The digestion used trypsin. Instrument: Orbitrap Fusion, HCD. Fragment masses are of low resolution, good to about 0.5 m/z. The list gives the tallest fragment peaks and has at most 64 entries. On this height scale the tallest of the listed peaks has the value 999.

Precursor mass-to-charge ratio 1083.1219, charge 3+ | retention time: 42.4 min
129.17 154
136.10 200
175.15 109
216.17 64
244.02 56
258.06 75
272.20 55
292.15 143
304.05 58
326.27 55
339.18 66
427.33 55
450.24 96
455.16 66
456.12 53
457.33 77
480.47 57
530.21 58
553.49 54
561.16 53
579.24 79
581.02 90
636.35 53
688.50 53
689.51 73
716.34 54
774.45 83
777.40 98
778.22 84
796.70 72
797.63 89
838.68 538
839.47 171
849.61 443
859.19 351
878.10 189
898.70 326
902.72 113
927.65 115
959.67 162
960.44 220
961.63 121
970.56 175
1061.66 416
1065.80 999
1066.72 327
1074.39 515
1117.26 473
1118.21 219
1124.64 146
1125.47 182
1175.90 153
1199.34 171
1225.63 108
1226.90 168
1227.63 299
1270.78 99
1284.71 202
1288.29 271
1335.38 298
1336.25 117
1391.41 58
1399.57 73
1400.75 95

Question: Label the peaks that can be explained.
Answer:
m/z 175.15: y1 +R
m/z 272.20: y2 +P
m/z 774.45: y7
m/z 960.44: y9 +GE
m/z 581.02: y11++ +AE
m/z 838.68: y16++
m/z 902.72: y17++ +E
m/z 959.67: y18++ +L
m/z 1065.80: y20++ +PD
m/z 1117.26: y21++ +C
m/z 1226.90: y23++ +GY
m/z 1284.71: y24++ +D
m/z 1335.38: y25++ +T
m/z 1399.57: y26++ +E
m/z 450.24: b4
m/z 579.24: b5 +E
m/z 304.05: b3-H2O
m/z 561.16: b5-H2O
m/z 777.40: b7-H2O
m/z 927.65: b17-H2O++ or y26-H2O+++
m/z 136.10: immonium Y
m/z 961.63: y9 M+1

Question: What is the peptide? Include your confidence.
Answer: ASYQETDGYCPDLEPSDSEAEGEGSKETPR [confident]

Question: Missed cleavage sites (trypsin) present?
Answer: The count is 1, after K26.

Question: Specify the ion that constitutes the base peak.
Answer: m/z 1065.80 represents y20++, namely the last 20 residues (PDLEPSDSEAEGEGSKETPR), charge 2+.

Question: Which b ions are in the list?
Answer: b4 and b5.

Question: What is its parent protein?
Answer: Protein Jade-3 (Jade3, Q6IE82), residues 759 to 788.